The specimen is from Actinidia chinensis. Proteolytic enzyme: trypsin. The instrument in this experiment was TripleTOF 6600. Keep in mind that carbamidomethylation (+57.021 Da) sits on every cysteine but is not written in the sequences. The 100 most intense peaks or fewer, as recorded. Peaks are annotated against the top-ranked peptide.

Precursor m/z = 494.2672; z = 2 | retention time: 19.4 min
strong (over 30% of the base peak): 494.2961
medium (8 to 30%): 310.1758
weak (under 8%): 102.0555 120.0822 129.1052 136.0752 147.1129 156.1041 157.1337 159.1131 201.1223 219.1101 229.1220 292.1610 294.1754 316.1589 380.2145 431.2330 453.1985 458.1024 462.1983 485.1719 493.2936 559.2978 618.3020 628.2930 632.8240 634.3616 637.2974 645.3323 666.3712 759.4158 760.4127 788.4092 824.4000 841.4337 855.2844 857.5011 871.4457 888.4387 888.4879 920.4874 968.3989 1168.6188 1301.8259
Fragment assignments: 759.4158 = y(6), 147.1129 = y(1), 380.2145 = y(6) 2+, 294.1754 = y(2), 229.1220 = b(2), 201.1223 = a(2), 431.2330 = y(3), 559.2978 = y(4), 102.0555 = immonium E, 120.0822 = immonium F, 760.4127 = y(6) isotope, 824.4000 = b(7)-NH3, 841.4337 = b(7), 871.4457 = y(7)-NH3
Match: VESLQHFK
Probability correct: 98%
Next best: none
Mass error: +1.3 ppm
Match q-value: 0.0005
From protein: Malic enzyme (CEY00_Acc28624, A0A2R6PHC2)
Protein positions: 403-410
Species: Actinidia chinensis
Measured neutral mass: 986.520 Da
Order taken from the database: V1-E2, S3-L4